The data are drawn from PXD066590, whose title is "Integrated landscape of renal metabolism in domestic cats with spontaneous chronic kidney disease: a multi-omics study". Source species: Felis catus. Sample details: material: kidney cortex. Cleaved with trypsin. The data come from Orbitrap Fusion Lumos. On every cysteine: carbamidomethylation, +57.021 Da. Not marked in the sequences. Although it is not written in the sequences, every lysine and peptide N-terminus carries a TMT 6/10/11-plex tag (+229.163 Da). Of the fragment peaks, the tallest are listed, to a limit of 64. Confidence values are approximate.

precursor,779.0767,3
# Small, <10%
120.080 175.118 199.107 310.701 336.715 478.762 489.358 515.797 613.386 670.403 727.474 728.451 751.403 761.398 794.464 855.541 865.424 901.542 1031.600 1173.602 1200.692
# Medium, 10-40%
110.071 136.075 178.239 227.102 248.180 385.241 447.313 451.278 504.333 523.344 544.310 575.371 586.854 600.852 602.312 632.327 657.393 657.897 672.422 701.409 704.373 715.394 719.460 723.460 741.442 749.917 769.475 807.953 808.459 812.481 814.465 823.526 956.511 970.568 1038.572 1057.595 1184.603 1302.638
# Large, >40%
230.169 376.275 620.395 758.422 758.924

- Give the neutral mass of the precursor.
  It is 2334.208 Da, since (m/z − 1.00728) × 3 gives that value.

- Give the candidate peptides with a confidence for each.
  DAWLVTEEEYTPPAGAK
Reliability: 0.99
Close rivals: none in contention

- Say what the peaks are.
  376.275 y1, 230.169 cleaved tag, 769.475 y6, 715.394 b4, 385.241 y6++, 814.465 b5, 672.422 y5, 136.075 imm(Y), 504.333 y3, 1302.638 b9, 575.371 y4, 602.312 b3, 447.313 y2, 336.715 y5++, 1173.602 b8
Likely interfering peptide: KAQDEGLLSDVVPFK/3 at m/z 778.46, with 523.344 y2, 620.395 y3, 719.460 y4, 901.542 b4, 1200.692 b7